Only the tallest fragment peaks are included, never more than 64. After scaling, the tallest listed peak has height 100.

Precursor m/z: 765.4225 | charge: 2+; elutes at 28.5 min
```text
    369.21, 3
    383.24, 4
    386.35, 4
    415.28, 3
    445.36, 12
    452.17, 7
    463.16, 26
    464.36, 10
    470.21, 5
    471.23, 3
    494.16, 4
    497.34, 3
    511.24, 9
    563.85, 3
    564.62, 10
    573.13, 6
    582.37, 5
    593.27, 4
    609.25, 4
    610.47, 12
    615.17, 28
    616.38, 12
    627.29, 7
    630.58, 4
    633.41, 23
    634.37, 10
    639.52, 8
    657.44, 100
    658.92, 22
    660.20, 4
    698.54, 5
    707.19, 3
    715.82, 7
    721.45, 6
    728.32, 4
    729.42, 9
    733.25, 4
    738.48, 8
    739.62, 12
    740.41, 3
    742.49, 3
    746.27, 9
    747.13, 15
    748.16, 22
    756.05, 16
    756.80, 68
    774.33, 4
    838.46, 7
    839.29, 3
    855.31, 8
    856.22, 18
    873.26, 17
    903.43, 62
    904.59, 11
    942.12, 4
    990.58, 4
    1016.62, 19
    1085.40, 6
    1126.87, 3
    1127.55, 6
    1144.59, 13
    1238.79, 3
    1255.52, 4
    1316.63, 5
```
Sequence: VNGDQLFVPDAVKK [very strong]
Elemental formula: C69H112N18O21 | Calculated mass: 1528.8249 Da | Intensity explained: 53% | Bonds covered: 9 of 13 | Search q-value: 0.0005 | Residues whose order the peaks leave open: G3-D4, P9-D10, A11-V12
Peak identities:
```text
    369.21, 3 = b4-NH3
    383.24, 4 = ?
    386.35, 4 = ?
    415.28, 3 = ?
    445.36, 12 = y4
    452.17, 7 = ?
    463.16, 26 = ?
    464.36, 10 = ?
    470.21, 5 = ?
    471.23, 3 = ?
    494.16, 4 = ?
    497.34, 3 = b5-NH3
    511.24, 9 = ?
    563.85, 3 = ?
    564.62, 10 = ?
    573.13, 6 = ?
    582.37, 5 = ?
    593.27, 4 = ?
    609.25, 4 = b6-H2O
    610.47, 12 = ?
    615.17, 28 = ?
    616.38, 12 = ?
    627.29, 7 = b6
    630.58, 4 = ?
    633.41, 23 = ?
    634.37, 10 = ?
    639.52, 8 = ?
    657.44, 100 = y6
    658.92, 22 = y12^2
    660.20, 4 = ?
    698.54, 5 = ?
    707.19, 3 = ?
    715.82, 7 = y13^2
    721.45, 6 = ?
    728.32, 4 = ?
    729.42, 9 = ?
    733.25, 4 = ?
    738.48, 8 = y7-H2O
    739.62, 12 = ?
    740.41, 3 = ?
    742.49, 3 = ?
    746.27, 9 = a7
    747.13, 15 = ?
    748.16, 22 = ?
    756.05, 16 = ?
    756.80, 68 = precursor-H2O^2
    774.33, 4 = b7
    838.46, 7 = ?
    839.29, 3 = ?
    855.31, 8 = b8-H2O
    856.22, 18 = ?
    873.26, 17 = b8
    903.43, 62 = y8
    904.59, 11 = y8 M+1
    942.12, 4 = ?
    990.58, 4 = ?
    1016.62, 19 = y9
    1085.40, 6 = b10
    1126.87, 3 = ?
    1127.55, 6 = y10-NH3
    1144.59, 13 = y10
    1238.79, 3 = ?
    1255.52, 4 = b12
    1316.63, 5 = y12
```

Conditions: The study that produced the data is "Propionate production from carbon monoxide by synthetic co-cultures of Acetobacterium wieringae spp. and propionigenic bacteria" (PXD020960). The study covers Acetobacterium wieringae and Anaerotignum neopropionicum DSM 3847. Conditions of this sample: strain: Acetobacterium wieringae strain JM + Anaerotignum neopropionicum DSM 3847; material: cell pellet; treatment: carbon monoxide with 20 mM acetate; medium: basal medium with 1 mM formate, 0.1 g/L yeast extract, 20 mM acetate, CO/N2/CO2 (50:30:20) headspace; time: day 15; extract: SDS lysate, in-gel trypsin digest; fraction: gel slice 3. The digest was prepared with trypsin. Acquisition details: instrument LTQ Orbitrap, fragmentation CID. MS2 resolution: low (0.5 m/z tolerance).